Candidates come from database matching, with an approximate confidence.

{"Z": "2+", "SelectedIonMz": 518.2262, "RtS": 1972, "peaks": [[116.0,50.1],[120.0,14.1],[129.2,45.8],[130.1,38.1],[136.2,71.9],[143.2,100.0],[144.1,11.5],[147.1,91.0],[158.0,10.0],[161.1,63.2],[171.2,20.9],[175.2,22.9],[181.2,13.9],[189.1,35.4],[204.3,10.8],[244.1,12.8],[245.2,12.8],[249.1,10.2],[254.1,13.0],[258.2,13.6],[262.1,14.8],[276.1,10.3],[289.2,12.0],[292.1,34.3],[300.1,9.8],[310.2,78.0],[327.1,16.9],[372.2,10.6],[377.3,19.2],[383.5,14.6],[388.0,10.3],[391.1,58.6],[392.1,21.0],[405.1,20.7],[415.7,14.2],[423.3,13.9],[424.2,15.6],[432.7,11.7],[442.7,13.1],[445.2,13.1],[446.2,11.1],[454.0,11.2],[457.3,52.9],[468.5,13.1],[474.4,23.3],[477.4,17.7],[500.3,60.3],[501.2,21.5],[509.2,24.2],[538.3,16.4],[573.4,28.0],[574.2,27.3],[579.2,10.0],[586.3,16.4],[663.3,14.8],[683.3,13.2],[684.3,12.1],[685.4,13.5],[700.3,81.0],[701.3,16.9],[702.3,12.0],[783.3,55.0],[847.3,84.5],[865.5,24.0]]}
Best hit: STM(ox)NEFYK
Posterior probability: 99%
Alternative assignments: none close
Mods: oxidation on M3 | Calculated mass: 1034.4379 Da | Intensity explained: 44% | Backbone bonds with an ion: 6 of 7 | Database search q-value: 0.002 | Order taken from the database: S1-T2
Ions assigned: y1 = 147.1 | y2 = 310.2 | y3 = 457.3 | y4 = 586.3 | y5 = 700.3 | y6 = 847.3 | y6^2+ = 424.2 | b2 = 189.1 | b5 = 579.2 | y1-18 = 129.2 | y2-18 = 292.1 | y5-17 = 683.3 | b2-18 = 171.2 | a2 = 161.1 | prec-18^2+ = 509.2 | imm. F = 120.0 | imm. Y = 136.2 | y5 iso1 = 701.3

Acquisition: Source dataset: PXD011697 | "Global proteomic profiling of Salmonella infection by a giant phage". Sample origin: Salmonella phage SPN3US. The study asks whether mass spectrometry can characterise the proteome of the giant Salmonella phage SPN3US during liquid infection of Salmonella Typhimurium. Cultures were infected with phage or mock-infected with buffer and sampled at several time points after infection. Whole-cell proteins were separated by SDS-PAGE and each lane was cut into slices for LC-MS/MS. Sample details: material: cells; medium: M9CA medium with glucose. Digestion enzyme: trypsin. Acquisition instrument: Orbitrap Fusion Lumos. Expect fragment mass errors of up to 0.5 m/z.